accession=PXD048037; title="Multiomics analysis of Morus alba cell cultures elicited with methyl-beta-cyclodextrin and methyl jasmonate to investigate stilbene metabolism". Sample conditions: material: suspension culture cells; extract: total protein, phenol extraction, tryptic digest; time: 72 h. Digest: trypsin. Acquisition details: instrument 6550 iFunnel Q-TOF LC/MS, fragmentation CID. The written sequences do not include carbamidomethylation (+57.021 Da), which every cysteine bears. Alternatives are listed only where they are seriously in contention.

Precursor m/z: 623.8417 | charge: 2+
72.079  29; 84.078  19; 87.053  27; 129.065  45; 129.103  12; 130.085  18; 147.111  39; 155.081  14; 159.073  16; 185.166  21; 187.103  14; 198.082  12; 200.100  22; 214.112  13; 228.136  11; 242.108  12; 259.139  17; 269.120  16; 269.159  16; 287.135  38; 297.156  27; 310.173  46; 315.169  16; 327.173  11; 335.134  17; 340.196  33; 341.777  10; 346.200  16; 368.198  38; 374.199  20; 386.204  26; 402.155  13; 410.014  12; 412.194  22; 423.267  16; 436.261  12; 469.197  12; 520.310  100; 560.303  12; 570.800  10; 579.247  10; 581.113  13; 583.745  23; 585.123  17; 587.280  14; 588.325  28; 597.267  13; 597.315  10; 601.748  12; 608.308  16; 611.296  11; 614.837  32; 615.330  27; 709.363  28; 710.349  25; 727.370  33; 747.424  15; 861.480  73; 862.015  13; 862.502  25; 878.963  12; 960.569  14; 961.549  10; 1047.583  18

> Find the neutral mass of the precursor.
Take the m/z, subtract 1.00728, multiply what remains by 2, and you get 1245.669 Da.

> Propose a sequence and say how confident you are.
AGASVNNIPLYK (99%)

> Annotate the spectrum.
520.310 -> y4; 861.480 -> y7; 310.173 -> y2; 129.065 -> b2; 147.111 -> y1; 287.135 -> b4; 368.198 -> b5-H2O; 727.370 -> b8; 614.837 -> precursor-H2O++; 72.079 -> imm(V); 588.325 -> y11++; 709.363 -> b8-H2O; 615.330 -> precursor-NH3++; 386.204 -> b5; 710.349 -> b8-NH3; 200.100 -> b3; 130.085 -> y1-NH3; 1047.583 -> y9; 259.139 -> a4; 423.267 -> y3; 269.120 -> b4-H2O; 960.569 -> y8; 597.267 -> b7-NH3; 129.103 -> y1-H2O

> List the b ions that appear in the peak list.
b2, b3, b4, b5 and b8.

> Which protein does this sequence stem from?
phosphopyruvate hydratase (L484_003561, W9RDF9, Morus notabilis), residues 126 to 137.